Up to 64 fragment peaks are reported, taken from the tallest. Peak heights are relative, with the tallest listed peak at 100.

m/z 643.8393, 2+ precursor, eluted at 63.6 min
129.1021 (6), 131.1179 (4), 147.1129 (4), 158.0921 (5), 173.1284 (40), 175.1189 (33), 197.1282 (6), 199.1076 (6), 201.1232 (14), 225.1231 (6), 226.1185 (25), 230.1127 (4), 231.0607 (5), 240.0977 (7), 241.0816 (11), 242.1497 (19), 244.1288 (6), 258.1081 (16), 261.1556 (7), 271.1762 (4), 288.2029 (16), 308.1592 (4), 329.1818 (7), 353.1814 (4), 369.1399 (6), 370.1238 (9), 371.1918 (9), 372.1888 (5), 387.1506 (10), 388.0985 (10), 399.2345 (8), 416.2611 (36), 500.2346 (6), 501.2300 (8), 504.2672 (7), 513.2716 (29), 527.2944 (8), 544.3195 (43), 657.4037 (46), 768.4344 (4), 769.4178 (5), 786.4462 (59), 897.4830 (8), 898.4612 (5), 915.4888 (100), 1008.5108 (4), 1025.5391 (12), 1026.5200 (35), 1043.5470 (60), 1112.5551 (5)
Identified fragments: y1 +R (175.1189), y2 +L (288.2029), y3 +Q (416.2611), y4 +Q (544.3195), y5 +L (657.4037), y6 +E (786.4462), y7 +E (915.4888), y8 +Q (1043.5470), b2 +(+43.01)-SI (244.1288), b3 +Q (372.1888), b4 +E (501.2300), b9 (1112.5551), y1-NH3 (158.0921), y2-NH3 (271.1762), y3-NH3 (399.2345), y4-NH3 (527.2944), y6-H2O (768.4344), y6-NH3 (769.4178), y7-H2O (897.4830), y7-NH3 (898.4612), y8-H2O (1025.5391), y8-NH3 (1026.5200), y8-H2O^2+ (513.2716), b2-H2O (226.1185), int(QE-CO) (230.1127), int(QE-H2O) (240.0977), int(IQ) (242.1497), int(QE) (258.1081), int(IQE-H2O) (353.1814), int(QEE-H2O) (369.1399), int(IQE) (371.1918), int(QEE) (387.1506), int(IQEE) (500.2346)
Match: (+43.01)-SIQEELQQLR
Probability correct: 99%
Modifications: carbamylation on the N-terminus
Chemical formula: C53H91N17O20
Monoisotopic mass: 1285.6626 Da
Mass error: +1.1 ppm
Intensity explained: 81%
Backbone bonds with an ion: 8 of 9
Order not fixed by the main ion series: S1-I2

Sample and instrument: This one is from Homo sapiens. Experimental condition: clinical group: histologically normal; time: adult; material: CD4+ T cells; extract: basic reversed-phase peptide fractionation; method: basic reversed-phase fractionation, LTQ Orbitrap Elite; fraction: 16. Enzyme used for proteolysis: trypsin. The technique used to fragment the peptides was HCD.